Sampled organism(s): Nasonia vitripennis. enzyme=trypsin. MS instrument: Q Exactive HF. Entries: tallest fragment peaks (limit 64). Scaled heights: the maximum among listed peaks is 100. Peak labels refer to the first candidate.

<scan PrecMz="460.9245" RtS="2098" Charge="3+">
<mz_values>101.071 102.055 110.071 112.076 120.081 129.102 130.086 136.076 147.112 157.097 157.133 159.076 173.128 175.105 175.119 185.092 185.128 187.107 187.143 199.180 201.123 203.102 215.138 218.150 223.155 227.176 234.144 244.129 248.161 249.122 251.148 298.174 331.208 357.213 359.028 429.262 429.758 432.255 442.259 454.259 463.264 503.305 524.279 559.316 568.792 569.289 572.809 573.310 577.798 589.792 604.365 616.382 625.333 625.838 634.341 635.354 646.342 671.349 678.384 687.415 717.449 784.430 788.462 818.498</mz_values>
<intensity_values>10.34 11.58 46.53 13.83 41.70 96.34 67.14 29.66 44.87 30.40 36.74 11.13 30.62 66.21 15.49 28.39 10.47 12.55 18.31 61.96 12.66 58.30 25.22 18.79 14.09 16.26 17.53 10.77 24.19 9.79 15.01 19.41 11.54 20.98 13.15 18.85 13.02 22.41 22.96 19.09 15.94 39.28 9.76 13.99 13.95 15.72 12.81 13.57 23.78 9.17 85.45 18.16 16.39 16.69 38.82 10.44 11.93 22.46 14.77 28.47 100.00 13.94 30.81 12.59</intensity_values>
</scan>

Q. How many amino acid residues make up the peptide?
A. 13 amino acid residues.

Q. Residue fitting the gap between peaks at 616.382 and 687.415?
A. Taking the difference yields 71.033, in agreement with alanine (A), residue mass 71.037.

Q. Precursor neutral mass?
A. Applying (m/z − 1.00728) × 3 yields 1379.752 Da.

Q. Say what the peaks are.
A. 199.180 = a(2)+, 110.071 = imm H, 634.341 = y(12)++, 788.462 = y(8)+, 687.415 = y(7)+, 577.798 = y(11)++, 432.255 = y(4)+, 357.213 = TALA internal, 454.259 = y(9)-H2O++, 616.382 = y(6)+, 625.838 = y(12)-H2O++ M+1, 625.333 = y(12)-H2O++, 227.176 = b(2)+, 463.264 = y(9)++, 569.289 = y(11)-NH3++, 175.119 = y(1)+, 568.792 = y(11)-H2O++, 331.208 = y(3)+

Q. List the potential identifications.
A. ILNDHTALATGVR - 0.99

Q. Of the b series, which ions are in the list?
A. b2.

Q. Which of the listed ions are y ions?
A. y1, y3, y4, y6, y7, y8, y9, y11 and y12.

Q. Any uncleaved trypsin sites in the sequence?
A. Count: 0.